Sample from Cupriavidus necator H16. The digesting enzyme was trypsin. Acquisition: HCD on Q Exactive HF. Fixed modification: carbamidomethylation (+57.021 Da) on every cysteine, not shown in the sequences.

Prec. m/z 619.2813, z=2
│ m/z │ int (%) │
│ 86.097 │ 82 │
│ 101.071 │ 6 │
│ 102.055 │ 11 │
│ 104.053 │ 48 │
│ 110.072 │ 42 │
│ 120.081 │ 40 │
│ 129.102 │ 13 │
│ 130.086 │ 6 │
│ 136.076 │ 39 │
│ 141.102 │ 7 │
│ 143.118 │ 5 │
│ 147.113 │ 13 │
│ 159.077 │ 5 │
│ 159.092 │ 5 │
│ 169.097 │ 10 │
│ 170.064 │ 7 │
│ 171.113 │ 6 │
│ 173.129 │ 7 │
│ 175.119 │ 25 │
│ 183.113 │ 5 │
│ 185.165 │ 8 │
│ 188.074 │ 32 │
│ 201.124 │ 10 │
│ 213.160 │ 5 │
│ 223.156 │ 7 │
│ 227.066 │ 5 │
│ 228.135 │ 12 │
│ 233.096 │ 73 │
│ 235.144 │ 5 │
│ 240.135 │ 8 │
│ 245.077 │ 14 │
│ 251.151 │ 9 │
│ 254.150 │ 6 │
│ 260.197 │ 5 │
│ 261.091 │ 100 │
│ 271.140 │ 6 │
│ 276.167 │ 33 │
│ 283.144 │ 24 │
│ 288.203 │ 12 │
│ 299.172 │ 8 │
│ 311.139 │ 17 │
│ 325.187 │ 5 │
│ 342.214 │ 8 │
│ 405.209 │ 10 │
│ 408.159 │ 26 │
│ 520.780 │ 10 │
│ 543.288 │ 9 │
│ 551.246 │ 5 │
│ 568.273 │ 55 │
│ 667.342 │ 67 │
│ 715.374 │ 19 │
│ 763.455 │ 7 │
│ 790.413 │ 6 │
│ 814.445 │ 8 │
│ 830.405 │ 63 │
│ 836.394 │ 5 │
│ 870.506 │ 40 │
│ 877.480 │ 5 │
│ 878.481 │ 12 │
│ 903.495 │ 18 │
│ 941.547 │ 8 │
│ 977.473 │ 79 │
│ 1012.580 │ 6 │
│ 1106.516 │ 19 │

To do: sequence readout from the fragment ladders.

The precursor ion (m/z 619.2813, charge 2+) has a neutral mass of 1236.548 Da.

y-ion series, C-terminus onward, starting at 19.018 (water plus a proton):
y1 175.119: +156.101 = R
y2 276.167: +101.048 = T
y3 405.209: +129.042 = E
y4 568.273: +163.064 = Y
y5 667.342: +99.069 = V
y6 830.405: +163.063 = Y
y7 977.473: +147.068 = F
y8 1106.516: +129.043 = E
Last y -> MH+ (whole peptide): 131.04 = M

The b series goes from the N-terminus, and its starting value is a proton (1.007):
b2 261.091: +260.084 = a gap that could be E + M
b3 408.159: +147.068 = F

It matches MEFYVYETR, which is 1236.549 Da by calculation.

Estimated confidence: high, 99%
Fragment ions:
E immonium: 102.055
M immonium: 104.053
F immonium: 120.081
Y immonium: 136.076
y1: 175.119
a2: 233.096
b2: 261.091
y2: 276.167
int. FY-CO: 283.144
int. FY: 311.139
y3: 405.209
b3: 408.159
y4-NH3: 551.246
y4: 568.273
y5: 667.342
y6: 830.405
y7: 977.473
y8: 1106.516